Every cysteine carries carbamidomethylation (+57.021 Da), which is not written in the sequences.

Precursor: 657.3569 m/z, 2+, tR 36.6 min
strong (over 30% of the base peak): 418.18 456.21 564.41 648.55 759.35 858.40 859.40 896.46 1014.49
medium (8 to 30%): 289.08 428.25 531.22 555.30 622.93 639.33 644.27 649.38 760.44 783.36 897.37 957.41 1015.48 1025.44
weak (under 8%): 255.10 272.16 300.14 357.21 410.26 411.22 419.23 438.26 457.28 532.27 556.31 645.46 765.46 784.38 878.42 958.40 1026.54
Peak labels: 289.08 y2, 300.14 b3, 357.21 b4, 418.18 y3, 419.23 y3 isotope, 428.25 a5, 438.26 b5-H2O, 456.21 b5, 457.28 b5 isotope, 531.22 y4, 532.27 y4 isotope, 555.30 b6, 556.31 b6 isotope, 564.41 y10++, 644.27 y5, 645.46 y5 isotope, 648.55 precursor-H2O++, 759.35 y6, 760.44 y6 isotope, 765.46 b8-H2O, 783.36 b8, 784.38 b8 isotope, 858.40 y7, 859.40 y7 isotope, 878.42 b9-H2O, 896.46 b9, 897.37 b9 isotope, 957.41 y8, 958.40 y8 isotope, 1014.49 y9, 1015.48 y9 isotope, 1025.44 b10, 1026.54 b10 isotope
Candidate sequences:
1) N(deam)AIGVVDLIENR	0.98
Modifications: deamidation on N1
Theoretical neutral mass: 1312.6987 Da
Precursor error: +0.4 ppm
Intensity explained: 93%
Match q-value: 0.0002
Protein match: Argininosuccinate synthase (argG, A0A1H0N1J3)
Protein's organism: Eubacterium limosum
Observed mass: 1312.699 Da

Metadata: Origin (species): Eubacterium limosum. Experimental condition: strain: ATCC 8486; genome: CP019962.1; material: cells; treatment: gamma-butyrobetaine as growth substrate; dose: 50 mM; medium: defined anaerobic low salt medium. Digestion protease: trypsin. Instrument of acquisition: Orbitrap Fusion. Fragment tolerance: 0.5 m/z.